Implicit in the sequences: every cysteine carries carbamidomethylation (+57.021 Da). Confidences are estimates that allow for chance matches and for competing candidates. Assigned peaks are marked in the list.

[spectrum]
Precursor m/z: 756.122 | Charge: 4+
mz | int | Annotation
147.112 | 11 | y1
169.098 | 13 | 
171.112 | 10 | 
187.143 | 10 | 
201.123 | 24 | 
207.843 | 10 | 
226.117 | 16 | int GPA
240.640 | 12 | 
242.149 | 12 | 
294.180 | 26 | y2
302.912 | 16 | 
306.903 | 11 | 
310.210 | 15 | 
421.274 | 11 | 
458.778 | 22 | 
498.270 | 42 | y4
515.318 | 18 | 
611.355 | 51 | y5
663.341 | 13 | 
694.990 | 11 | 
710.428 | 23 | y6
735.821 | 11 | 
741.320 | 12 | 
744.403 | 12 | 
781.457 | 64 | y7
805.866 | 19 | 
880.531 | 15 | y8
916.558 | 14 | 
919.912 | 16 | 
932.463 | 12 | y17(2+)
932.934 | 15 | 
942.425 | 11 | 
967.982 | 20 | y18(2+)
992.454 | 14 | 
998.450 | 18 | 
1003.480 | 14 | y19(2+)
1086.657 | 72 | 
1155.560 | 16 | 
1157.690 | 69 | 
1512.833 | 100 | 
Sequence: TGPAATTLSDTAAAETLIDSSEVAVIGFFK and a potassium ion in place of a proton (+37.956 Da), position not fixed by the fragments
Confidence: 40%
Could also be: something else, probability 60%
Precursor neutral mass: 3020.459 Da

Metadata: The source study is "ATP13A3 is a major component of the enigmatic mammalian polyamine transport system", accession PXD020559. Organism(s): Cricetulus griseus. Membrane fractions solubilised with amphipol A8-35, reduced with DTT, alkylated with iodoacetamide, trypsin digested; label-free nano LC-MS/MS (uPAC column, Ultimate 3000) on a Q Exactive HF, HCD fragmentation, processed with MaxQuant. Experimental condition: strain: CHO cells; material: cells; extract: membrane fraction. Protease for the digest: trypsin. Analysis was carried out on Q Exactive HF. Fragments with a clear isotope pattern were recalculated as singly charged ions.